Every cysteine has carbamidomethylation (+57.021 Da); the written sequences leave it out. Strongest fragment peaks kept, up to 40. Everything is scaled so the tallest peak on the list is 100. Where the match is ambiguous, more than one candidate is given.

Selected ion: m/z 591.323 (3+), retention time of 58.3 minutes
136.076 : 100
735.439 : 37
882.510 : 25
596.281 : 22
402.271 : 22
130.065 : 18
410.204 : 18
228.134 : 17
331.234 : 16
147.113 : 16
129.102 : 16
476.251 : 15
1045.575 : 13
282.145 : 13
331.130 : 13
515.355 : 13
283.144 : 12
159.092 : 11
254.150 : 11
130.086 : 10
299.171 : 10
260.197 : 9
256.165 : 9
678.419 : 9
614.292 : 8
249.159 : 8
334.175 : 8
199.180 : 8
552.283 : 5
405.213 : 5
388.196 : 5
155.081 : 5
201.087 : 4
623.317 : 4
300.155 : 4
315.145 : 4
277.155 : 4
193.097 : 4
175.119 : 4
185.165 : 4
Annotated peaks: 147.113 [y1 +K], 260.197 [y2 +I], 331.234 [y3 +A], 402.271 [y4 +A], 515.355 [y5 +L], 678.419 [y6 +Y], 735.439 [y7 +G], 882.510 [y8 +F], 1045.575 [y9 +Y], 201.087 [b2 +EA], 300.155 [b3 +V], 614.292 [b5 +QW], 129.102 [y1-H2O], 130.086 [y1-NH3], 282.145 [b3-H2O], 410.204 [b4-H2O], 596.281 [b5-H2O], 228.134 [internal VQ], 249.159 [internal LY-CO], 256.165 [internal LAA], 277.155 [internal LY], 299.171 [internal AVQ], 315.145 [internal QW], 334.175 [internal GYL], 405.213 [internal GYLA], 136.076 [Imm-Y], 159.092 [Imm-W]
Candidate peptides:
* EAVQWLYFGYLAAIK: 99%
Molecular formula: C88H126N18O21
Matched intensity: 80%
Observed mass: 1770.947 Da

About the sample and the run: Enzyme: trypsin. MS instrument: Q Exactive | fragmentation: HCD.